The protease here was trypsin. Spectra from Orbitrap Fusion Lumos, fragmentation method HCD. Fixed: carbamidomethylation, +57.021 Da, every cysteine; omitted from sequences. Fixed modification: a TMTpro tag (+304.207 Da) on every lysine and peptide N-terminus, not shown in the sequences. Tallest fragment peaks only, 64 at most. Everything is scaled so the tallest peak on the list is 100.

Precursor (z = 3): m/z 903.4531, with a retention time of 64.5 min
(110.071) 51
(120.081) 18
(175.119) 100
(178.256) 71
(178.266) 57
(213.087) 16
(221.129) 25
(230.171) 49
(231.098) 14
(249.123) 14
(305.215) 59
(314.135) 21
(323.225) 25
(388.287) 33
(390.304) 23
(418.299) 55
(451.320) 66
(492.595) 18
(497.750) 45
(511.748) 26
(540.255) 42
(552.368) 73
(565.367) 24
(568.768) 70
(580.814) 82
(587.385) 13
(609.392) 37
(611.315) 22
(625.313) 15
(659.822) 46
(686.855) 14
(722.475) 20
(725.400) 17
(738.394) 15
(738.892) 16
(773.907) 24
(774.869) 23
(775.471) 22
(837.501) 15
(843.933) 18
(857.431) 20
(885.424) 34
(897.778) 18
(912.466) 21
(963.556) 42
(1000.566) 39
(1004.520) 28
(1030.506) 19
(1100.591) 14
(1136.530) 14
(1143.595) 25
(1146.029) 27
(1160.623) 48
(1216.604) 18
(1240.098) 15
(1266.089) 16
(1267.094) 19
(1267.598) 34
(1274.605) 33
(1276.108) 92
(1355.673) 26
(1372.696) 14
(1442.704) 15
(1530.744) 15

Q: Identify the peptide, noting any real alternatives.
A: IFCCHGGLSPDLQSMEQIRR [very strong, 99%]

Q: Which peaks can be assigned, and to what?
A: imm H (110.071), imm F (120.081), y1 (175.119), int(PD) (213.087), tag ion (305.215), a1 (390.304), b1 (418.299), b5^2 (511.748), b6^2 (540.255), b2 (565.367), b7^2 (568.768), y9^2 (580.814), b8^2 (625.313), b9-H2O^2 (659.822), y11^2 (686.855), b3 (725.400), b11^2 (774.869), y15^2 (843.933), a4 (857.431), b4 (885.424), precursor-NH3^3 (897.778), y16^2 (912.466), y8-NH3 (1030.506), b7 (1136.530), y9-NH3 (1143.595), y19^2 (1146.029), y9 (1160.623), y11-NH3 (1355.673), y11 (1372.696), y12-NH3 (1442.704)

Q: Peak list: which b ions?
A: b1, b2, b3, b4, b5, b6, b7, b8 and b11.

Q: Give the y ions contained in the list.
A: y1, y9, y11, y15, y16 and y19.

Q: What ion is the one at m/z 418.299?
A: Peak at m/z 418.299, assigned b1: the first residue (I), charge 1+.